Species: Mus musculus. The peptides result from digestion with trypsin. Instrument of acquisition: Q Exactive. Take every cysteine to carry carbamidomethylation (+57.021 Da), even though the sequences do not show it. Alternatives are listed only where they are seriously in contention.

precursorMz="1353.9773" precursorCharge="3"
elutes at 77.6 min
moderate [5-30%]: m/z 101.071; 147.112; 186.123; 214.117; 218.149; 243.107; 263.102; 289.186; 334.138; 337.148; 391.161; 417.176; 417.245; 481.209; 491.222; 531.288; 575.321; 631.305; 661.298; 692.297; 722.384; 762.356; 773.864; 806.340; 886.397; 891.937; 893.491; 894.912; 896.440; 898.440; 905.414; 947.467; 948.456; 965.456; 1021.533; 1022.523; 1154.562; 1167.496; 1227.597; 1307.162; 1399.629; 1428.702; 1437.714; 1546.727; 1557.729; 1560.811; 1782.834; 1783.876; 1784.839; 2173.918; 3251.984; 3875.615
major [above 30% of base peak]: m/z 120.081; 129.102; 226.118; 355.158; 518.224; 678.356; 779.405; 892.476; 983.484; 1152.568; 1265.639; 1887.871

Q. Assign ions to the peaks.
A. 147.112 y1 | 218.149 y2 | 289.186 y3 | 417.245 y4 | 531.288 y5 | 678.356 y6 | 779.405 y7 | 892.476 y8 | 1021.533 y9 | 1152.568 y10 | 1265.639 y11 | 1428.702 y12 | 891.937 y15^2+ | 575.321 b5 | 722.384 b6 | 896.440 b8 | 983.484 b9 | 1227.597 b11 | 1399.629 b13 | 1546.727 b14 | 773.864 b14^2+ | 894.912 b16^2+ | 1887.871 b17 | 129.102 y1-H2O | 947.467 y16-NH3^2+ | 186.123 b3-H2O^2+ | 965.456 b9-H2O | 886.397 b16-NH3^2+ | 214.117 internal NV | 226.118 internal QP | 243.107 internal QN | 263.102 internal DF | 334.138 internal FGE | 337.148 internal PQE-H2O | 355.158 internal PQE | 391.161 internal DFQ | 417.176 internal PFGD | 481.209 internal FGEF | 491.222 internal TFNQ | 518.224 internal PQEY | 631.305 internal PQEYI | 692.297 internal PFGDFQ | 101.071 immonium Q | 120.081 immonium F

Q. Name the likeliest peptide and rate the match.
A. KIFGEFSSSPFGDFQNVFDQPQEYIMELTFNQAAK
Chance of being right: 99%
Other possibilities: -

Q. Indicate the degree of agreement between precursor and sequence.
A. Against the calculated m/z of 1353.9752, the error is +1.6 ppm.